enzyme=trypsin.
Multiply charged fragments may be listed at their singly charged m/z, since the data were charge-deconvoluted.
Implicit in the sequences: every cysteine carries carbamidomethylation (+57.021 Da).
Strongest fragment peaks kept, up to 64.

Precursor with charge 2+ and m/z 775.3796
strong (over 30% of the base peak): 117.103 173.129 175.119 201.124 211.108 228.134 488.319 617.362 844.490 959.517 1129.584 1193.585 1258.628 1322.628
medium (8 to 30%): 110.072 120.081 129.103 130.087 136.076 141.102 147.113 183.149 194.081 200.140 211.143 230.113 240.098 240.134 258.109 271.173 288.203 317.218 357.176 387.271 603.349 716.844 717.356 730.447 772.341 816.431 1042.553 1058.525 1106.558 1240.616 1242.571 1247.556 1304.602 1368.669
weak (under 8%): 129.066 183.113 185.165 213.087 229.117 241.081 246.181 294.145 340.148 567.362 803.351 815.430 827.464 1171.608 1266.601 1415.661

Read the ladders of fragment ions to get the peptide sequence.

Taking the precursor at m/z 775.3796 with its charge of 2+, we get a neutral mass of 1548.745 Da.

y series (read from the C-terminus; start 19.018, water plus a proton):
y1 175.119: +156.101 = R
y2 288.203: +113.084 = L/I
y3 387.271: +99.068 = V
y4 488.319: +101.048 = T
y5 617.362: +129.043 = E
y6 730.447: +113.085 = L/I
y7 844.490: +114.043 = N
y8 959.517: +115.027 = D
y9 1106.558: +147.041 = M(+15.99)
y10 1193.585: +87.027 = S
y11 1322.628: +129.043 = E
Gap between the last y ion and the whole peptide (MH+): 227.12 = possibly A + R, or L/I + N, or Q + V

Start at 1.007 (a proton) and follow the b series from the N-terminus:
b2 228.134: +227.127 = possibly A + R, or L/I + N, or Q + V
b3 357.176: +129.042 = E

So far the sequence reads {227.127}ESM[+15.9949]DNLETVLR, with masses in place of the unread parts. L is written for L/I.

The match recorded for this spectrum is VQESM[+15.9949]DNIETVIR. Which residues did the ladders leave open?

The gap of 227.127 is VQ, calculated 227.127.
Its calculated mass is 1548.745 Da, and the precursor gives 1548.745.

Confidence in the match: 0.99
Assignments: y1 175.119; y2 288.203; y3 387.271; y4 488.319; y5 617.362; y6 730.447; y7 844.490; y8 959.517; y9 1106.558; y10 1193.585; y11 1322.628; b2 228.134; b3 357.176; y2-NH3 271.173; y7-NH3 827.464; y9-CH4SO 1042.553; y10-CH4SO 1129.584; y11-CH4SO 1258.628; y12-H2O^2 716.844; b2-NH3 211.108; b3-NH3 340.148; a2 200.140; int TV-CO 173.129; int TV-H2O 183.113; int TV 201.124; int QE-CO 230.113; int QE-H2O 240.098; int QE 258.109